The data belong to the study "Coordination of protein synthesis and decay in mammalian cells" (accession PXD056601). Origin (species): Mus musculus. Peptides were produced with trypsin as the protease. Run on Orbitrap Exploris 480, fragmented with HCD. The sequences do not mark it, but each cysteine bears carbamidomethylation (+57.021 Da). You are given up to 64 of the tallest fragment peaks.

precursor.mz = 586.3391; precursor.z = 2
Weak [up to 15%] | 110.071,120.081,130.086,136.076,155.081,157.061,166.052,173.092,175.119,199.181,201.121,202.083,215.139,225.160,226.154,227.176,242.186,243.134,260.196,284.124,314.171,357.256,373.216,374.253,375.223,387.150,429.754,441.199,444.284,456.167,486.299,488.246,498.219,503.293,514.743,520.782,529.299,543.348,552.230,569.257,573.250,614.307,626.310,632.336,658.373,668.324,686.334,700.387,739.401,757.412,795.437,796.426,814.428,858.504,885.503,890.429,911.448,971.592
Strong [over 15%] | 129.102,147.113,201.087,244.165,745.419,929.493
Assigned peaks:
- a2, 173.09
- y1, 175.12
- b2, 201.09
- b3, 314.17
- y6++, 373.22
- y3, 374.25
- y7++, 429.75
- y8++, 486.30
- y4, 503.29
- y5, 632.34
- y6, 745.42
- y7, 858.50
- y8, 971.59
Proposed sequence: AELLLEEAKR, probability 99%
Mods: none
Share of listed intensity explained: 25%
Protein: Laminin subunit beta-1 (Lamb1, P02469)
Residues: 1571-1580
Order taken from the database: A1-E2, A8-K9